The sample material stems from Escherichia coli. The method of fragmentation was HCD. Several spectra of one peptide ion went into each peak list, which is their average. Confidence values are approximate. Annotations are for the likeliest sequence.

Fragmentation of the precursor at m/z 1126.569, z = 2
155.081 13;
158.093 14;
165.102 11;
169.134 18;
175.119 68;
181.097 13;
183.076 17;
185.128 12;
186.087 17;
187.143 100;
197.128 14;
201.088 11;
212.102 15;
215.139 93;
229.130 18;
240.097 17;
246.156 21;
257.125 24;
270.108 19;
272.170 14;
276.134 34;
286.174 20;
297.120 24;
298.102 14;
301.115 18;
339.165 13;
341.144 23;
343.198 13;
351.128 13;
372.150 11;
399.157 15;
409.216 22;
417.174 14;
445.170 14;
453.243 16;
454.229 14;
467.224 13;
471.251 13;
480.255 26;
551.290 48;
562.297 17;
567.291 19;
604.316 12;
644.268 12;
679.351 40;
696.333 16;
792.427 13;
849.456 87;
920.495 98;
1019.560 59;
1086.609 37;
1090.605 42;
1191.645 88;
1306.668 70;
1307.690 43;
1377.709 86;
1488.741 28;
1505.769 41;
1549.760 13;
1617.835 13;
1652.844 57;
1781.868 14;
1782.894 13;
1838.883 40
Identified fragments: 187.14 a2+, 920.50 y9+, 215.14 b2+, 1191.65 y12+, 849.46 y8+, 1377.71 y14+, 1306.67 y13+, 175.12 y1+, 1019.56 y10+, 1652.84 y16+, 551.29 y5+, 1307.69 y13+ 13C, 1090.61 y11+, 1505.77 y15+, 1838.88 y18+, 679.35 y6+, 276.13 int. FQ, 1488.74 y15-NH3+, 480.26 y4+, 257.13 int. AQG, 409.22 y3+, 246.16 y2+, 286.17 b3+, 229.13 y2-NH3+, 186.09 int. QG, 453.24 b5-H2O+, 454.23 b5-NH3+, 197.13 b2-H2O+, 158.09 y1-NH3+, 1781.87 y17+, 343.20 int. TAVA, 1782.89 y17+ 13C, 792.43 y7+, 471.25 b5+, 185.13 int. LA
Match: TLAQGEFQADTAVAGLQAAYAR (confidence 99%)
Mods: none
Formula: C98H154N28O33
Calculated monoisotopic mass: 2251.1233 Da
Bond coverage: 20 of 21
Taxon: Escherichia coli
Residues whose order the peaks leave open: T1-L2